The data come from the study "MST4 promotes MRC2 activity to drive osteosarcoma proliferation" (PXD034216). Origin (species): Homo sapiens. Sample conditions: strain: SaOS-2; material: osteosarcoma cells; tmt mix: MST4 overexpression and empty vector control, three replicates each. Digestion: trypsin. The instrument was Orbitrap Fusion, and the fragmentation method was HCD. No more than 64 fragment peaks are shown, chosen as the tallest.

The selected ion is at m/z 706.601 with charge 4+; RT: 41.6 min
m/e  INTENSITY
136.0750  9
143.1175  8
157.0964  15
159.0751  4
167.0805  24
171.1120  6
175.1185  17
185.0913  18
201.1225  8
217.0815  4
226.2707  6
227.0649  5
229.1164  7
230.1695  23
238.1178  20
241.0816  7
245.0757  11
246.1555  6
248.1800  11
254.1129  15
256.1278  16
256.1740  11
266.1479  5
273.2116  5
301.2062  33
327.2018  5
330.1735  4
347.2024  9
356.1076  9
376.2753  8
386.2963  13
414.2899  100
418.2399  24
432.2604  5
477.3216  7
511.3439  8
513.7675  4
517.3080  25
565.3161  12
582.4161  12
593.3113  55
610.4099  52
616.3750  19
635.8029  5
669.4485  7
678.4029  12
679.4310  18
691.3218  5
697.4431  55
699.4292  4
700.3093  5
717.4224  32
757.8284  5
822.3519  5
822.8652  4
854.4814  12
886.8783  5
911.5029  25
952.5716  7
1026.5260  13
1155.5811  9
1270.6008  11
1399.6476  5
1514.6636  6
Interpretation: (+229.16)-AIPVSPSAVEEDEDEDGHTVVATAR, probability 99%
Mods: a TMT 6/10/11-plex tag on the N-terminus | Chemical formula: C116[13C]4H192N31[15N]O46 | Monoisotopic mass: 2822.3773 Da | Matched intensity: 79% | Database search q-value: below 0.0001 | Protein match: Tight junction protein 1 (TJP1, Q07157) | Residues: 1613-1637 | Organism: Homo sapiens | Order not shown by the fragments: P6-A8
Fragment ions:
b2 414.29
b5 697.44
b4 610.41
b1 301.21
y7 717.42
y5 517.31
y9 911.50
int. SP-H2O 167.08
y4 418.24
intact tag 230.17
int. PSA-H2O 238.12
y6 616.38
int. SP 185.09
b5-H2O 679.43
y1 175.12
int. PSA 256.13
int. SP-CO 157.10
a2 386.30
y10 1026.53
a4 582.42
y8 854.48
int. ED 245.08
y12 1270.60
y3 347.20
y11 1155.58
b3 511.34
int. AV-CO 143.12
int. TV 201.12
b8 952.57
int. VE 229.12
a5 669.45
int. AV 171.11
y2 246.16
y14 1514.66
y13-H2O++ 691.32
y16++ 886.88
a1 273.21
y15++ 822.35
y13 1399.65
int. ED-H2O 227.06
y12++ 635.80
y10++ 513.77
int. ED-CO 217.08
int. SA 159.08
y3-NH3 330.17